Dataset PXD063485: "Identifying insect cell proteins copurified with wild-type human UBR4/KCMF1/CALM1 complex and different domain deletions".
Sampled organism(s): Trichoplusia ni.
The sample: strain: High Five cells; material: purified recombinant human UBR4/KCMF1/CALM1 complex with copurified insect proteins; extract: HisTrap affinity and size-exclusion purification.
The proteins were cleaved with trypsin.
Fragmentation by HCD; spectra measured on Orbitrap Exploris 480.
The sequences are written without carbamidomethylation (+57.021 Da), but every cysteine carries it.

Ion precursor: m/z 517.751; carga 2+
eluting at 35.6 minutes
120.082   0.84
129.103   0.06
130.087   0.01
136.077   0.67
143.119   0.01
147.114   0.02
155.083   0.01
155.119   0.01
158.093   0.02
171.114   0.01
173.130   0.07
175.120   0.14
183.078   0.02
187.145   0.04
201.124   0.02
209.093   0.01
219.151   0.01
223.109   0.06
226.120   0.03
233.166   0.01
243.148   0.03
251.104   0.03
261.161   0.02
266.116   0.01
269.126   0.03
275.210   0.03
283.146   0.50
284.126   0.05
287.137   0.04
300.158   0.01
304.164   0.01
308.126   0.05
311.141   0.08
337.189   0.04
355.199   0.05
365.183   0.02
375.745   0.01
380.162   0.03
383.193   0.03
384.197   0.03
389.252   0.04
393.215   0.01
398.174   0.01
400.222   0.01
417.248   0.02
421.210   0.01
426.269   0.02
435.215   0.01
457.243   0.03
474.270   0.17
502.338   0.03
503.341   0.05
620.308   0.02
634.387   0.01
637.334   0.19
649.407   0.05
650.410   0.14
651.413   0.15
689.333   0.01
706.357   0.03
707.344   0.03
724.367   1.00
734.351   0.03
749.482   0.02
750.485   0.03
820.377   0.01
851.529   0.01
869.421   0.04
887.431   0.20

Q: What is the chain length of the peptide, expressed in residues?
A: 8 residues.

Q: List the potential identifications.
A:
#1 FYSYGLER [99%]

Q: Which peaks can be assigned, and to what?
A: 120.082 -> Imm-F, 136.077 -> Imm-Y, 143.119 -> int GL-28, 158.093 -> y1-17, 171.114 -> int GL, 175.120 -> y1, 223.109 -> int YS-28, 251.104 -> int YS, 283.146 -> a2, 287.137 -> y2-17, 300.158 -> int GLE, 304.164 -> y2, 308.126 -> int SYG, 311.141 -> b2, 380.162 -> b3-18, 398.174 -> b3, 400.222 -> y3-17, 417.248 -> y3, 421.210 -> int SYGL, 435.215 -> y7-18(2+), 457.243 -> y4-17, 474.270 -> y4, 620.308 -> y5-17, 637.334 -> y5, 706.357 -> y6-18, 707.344 -> y6-17, 724.367 -> y6, 869.421 -> y7-18, 887.431 -> y7